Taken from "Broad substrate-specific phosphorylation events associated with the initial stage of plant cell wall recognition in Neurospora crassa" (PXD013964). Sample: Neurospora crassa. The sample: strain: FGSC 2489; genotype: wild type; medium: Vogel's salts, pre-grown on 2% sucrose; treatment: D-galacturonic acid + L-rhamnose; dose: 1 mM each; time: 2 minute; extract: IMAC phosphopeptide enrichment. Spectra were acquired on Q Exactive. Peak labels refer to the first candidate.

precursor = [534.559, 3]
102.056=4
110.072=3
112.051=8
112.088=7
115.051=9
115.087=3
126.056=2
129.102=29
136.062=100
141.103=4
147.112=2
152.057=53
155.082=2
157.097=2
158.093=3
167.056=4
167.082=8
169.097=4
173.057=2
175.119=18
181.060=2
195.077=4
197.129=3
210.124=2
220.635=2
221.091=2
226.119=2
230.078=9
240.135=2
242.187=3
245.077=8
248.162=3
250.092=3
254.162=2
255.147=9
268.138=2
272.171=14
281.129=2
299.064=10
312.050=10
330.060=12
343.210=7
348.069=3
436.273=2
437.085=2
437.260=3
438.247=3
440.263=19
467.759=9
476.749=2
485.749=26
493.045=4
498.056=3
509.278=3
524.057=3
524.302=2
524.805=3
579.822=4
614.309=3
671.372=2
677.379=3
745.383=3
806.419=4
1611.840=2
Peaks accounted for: {"175.119": "y1", "272.171": "y2", "343.210": "y3", "440.263": "y4", "220.635": "y4(2+)", "115.051": "b2", "230.078": "b3", "158.093": "y1-NH3", "254.162": "y2-H2O", "255.147": "y2-NH3", "102.056": "imm E", "112.088": "imm R-NH3"}
Matches: {"GGDELKES(+79.97)VS(+79.97)PAPR": 0.99}
Modified residues: phosphorylation on S8 and phosphorylation on S10
Elemental formula: C60H102N18O29P2
Monoisotopic mass: 1600.6535 Da
Explained intensity: 21%
Residues the ladder does not order: E4-S10